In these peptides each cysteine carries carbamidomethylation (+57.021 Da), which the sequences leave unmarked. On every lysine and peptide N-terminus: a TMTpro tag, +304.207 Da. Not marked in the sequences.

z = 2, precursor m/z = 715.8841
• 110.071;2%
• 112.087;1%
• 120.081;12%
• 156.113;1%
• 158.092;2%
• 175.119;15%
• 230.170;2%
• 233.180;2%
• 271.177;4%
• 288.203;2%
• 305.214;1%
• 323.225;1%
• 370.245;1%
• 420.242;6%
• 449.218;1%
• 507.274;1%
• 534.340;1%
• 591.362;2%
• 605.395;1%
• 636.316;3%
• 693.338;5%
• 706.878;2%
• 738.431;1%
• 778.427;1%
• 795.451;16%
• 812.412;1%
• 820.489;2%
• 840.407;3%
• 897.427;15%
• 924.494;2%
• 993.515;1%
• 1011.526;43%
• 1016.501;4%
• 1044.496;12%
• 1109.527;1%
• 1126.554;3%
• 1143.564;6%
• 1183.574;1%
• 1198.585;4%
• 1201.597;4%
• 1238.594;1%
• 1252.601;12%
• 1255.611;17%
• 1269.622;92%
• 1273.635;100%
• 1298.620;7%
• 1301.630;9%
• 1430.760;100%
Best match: DSEGFGFVLR
Chance of being right: 0.99
Elemental formula: C59[13C]7H100N14[15N]2O19; Theoretical neutral mass: 1429.7526 Da; Mass error: +0.7 ppm; Explained intensity: 50%; Bond coverage: 9 of 9; Protein: SH3 and multiple ankyrin repeat domains protein 1 (Shank1, Q9WV48); Residues whose order the peaks leave open: none
Ions assigned: y1 175.119, y2 288.203, y4 534.340, y5 591.362, y6 738.431, y7 795.451, y8 924.494, y9 1011.526, b1 420.242, b2 507.274, b3 636.316, b4 693.338, b5 840.407, b6 897.427, b7 1044.496, b8 1143.564, y1-NH3 158.092, y2-NH3 271.177, y3-NH3 370.245, y7-NH3 778.427, y9-H2O 993.515, a5 812.412, a7 1016.501, p-H2O²⁺ 706.878, p 1430.760, R-NH3 immonium 112.087, F immonium 120.081, whole tag 305.214

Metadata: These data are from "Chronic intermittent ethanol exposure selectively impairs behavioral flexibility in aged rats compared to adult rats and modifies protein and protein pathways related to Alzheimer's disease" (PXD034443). organism=Rattus norvegicus. Conditions of this sample: material: hippocampus; time: aged (70 weeks old at start); tmt mix: ethanol gavage and water gavage rats; fraction: 1. Proteins were digested with trypsin. Tandem mass spectra were obtained on Q Exactive HF.